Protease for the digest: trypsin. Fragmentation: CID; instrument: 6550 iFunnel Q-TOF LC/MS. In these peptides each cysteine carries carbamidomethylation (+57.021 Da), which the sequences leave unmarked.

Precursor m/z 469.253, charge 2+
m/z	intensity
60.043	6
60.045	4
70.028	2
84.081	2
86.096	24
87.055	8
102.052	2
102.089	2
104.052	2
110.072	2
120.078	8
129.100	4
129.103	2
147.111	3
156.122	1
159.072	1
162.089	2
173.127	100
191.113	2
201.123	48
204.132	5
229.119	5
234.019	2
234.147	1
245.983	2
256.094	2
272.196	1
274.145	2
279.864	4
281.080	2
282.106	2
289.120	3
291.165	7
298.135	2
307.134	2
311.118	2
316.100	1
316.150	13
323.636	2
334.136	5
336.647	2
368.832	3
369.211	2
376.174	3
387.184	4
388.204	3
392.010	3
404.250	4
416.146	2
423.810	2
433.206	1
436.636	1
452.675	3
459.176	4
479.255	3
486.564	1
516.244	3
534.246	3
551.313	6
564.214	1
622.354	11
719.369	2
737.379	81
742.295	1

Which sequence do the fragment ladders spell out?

The neutral mass of the precursor (m/z 469.253, 2+) is 936.491 Da.

Reading from the C-terminal end, the y series starts at water plus a proton (19.018):
y1 147.111: +128.093 = K
y2 204.132: +57.021 = G
y3 291.165: +87.033 = S
y4 404.250: +113.085 = L/I
y5 551.313: +147.063 = F
y6 622.354: +71.041 = A
y7 737.379: +115.025 = D
From the last y ion to the whole peptide (MH+): 200.12 = a gap consistent with L/I + S, or T + V

b series (read from the N-terminus; start 1.007, a proton):
b2 201.123: +200.116 = a gap consistent with L/I + S, or T + V
b3 316.150: +115.027 = D
b4 387.184: +71.034 = A
b5 534.246: +147.062 = F

These singly charged ions give only part of the sequence: <gap 200.116>DAFLSGK. Mass does not tell L from I, so L stands for either.

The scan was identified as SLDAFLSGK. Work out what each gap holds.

The gap of 200.116 is SL, calculated 200.116.
Its calculated mass is 936.492 Da, and the precursor gives 936.491.

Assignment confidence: 99%
Labelled peaks:
| m/z | ion |
|---|---|
| 147.111 | y1 |
| 204.132 | y2 |
| 291.165 | y3 |
| 404.250 | y4 |
| 551.313 | y5 |
| 622.354 | y6 |
| 737.379 | y7 |
| 201.123 | b2 |
| 316.150 | b3 |
| 387.184 | b4 |
| 534.246 | b5 |
| 129.103 | y1-H2O |
| 274.145 | y3-NH3 |
| 719.369 | y7-H2O |
| 298.135 | b3-H2O |
| 516.244 | b5-H2O |
| 60.045 | a1 |
| 173.127 | a2 |
| 229.119 | internal LD |
| 334.136 | internal DAF |
| 60.043 | S immonium |
| 84.081 | K-NH3 immonium |
| 86.096 | L/I immonium |
| 120.078 | F immonium |